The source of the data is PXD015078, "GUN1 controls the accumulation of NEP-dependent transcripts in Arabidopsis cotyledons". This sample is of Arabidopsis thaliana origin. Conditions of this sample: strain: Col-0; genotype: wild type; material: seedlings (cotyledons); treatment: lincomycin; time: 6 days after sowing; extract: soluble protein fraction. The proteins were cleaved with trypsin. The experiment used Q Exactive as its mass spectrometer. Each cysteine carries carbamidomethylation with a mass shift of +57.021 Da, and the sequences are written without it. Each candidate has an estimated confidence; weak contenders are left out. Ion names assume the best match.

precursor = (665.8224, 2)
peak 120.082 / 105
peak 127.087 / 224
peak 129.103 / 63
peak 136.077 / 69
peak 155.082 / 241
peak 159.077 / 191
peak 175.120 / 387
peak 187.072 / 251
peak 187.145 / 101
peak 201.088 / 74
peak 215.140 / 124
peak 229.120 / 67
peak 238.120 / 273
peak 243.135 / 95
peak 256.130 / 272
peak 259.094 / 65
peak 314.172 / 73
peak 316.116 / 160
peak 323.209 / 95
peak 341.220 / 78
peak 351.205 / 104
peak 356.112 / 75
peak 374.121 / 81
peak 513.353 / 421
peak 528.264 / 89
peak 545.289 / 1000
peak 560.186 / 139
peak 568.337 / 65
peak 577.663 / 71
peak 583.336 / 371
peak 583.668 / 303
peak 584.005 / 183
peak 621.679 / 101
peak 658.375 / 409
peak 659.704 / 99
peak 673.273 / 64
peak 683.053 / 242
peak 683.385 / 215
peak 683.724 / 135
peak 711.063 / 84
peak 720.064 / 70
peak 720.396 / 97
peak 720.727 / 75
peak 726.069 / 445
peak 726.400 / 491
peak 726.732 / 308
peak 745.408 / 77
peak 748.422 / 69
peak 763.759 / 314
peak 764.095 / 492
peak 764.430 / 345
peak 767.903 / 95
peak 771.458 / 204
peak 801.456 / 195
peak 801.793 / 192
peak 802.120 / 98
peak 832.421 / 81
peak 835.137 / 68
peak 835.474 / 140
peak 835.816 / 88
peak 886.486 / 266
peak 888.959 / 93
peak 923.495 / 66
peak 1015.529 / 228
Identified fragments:
- y(1), 175.120
- y(4), 545.289
- y(5), 658.375
- y(6), 771.458
- y(7), 886.486
- y(8), 1015.529
- b(2), 187.072
- b(3), 316.116
- b(5), 560.186
- b(6), 673.273
- y(4)-NH3, 528.264
- a(2), 159.077
- EED-H2O internal, 356.112
- EED internal, 374.121
Proposed sequence: DAEEDIIPICR, very strong, 99%
PTMs: only the fixed ones
Chemical formula: C55H91N15O21S
Mass error: +5.1 ppm
Bond coverage: 7 of 10
Observed mass: 1329.630 Da
Stretches of unproven order: D1-A2, P8-C10